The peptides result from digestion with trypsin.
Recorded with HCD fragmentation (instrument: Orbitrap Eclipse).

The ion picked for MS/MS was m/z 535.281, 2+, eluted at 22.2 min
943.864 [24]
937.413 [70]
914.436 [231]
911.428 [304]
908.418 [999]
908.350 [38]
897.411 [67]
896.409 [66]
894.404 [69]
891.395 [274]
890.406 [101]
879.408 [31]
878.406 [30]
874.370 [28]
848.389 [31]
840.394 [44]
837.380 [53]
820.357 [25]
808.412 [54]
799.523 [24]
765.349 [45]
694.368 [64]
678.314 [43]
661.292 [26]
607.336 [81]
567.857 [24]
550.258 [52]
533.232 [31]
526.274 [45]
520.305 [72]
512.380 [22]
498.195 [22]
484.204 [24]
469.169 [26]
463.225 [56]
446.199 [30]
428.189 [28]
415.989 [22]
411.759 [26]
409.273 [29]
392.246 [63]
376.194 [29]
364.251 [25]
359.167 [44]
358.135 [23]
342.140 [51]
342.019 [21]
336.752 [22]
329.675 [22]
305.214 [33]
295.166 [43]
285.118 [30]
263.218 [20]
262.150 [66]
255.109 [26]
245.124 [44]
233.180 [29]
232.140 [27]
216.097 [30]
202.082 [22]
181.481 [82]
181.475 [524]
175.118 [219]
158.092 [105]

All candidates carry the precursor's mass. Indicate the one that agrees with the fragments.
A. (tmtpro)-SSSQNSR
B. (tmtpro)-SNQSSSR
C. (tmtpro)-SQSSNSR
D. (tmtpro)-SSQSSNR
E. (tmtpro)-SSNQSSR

Chosen: C ((tmtpro)-SQSSNSR).

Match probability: 99%
Explained peaks:
ion	m/z
y1	175.118
y2	262.150
y3	376.194
y4	463.225
y5	550.258
y6	678.314
b1	392.246
b2	520.305
b3	607.336
b4	694.368
b5	808.412
y1-NH3	158.092
y2-NH3	245.124
y3-NH3	359.167
y4-NH3	446.199
y5-NH3	533.232
y6-NH3	661.292
a1	364.251
p-H2O²⁺	526.274
tag ion	305.214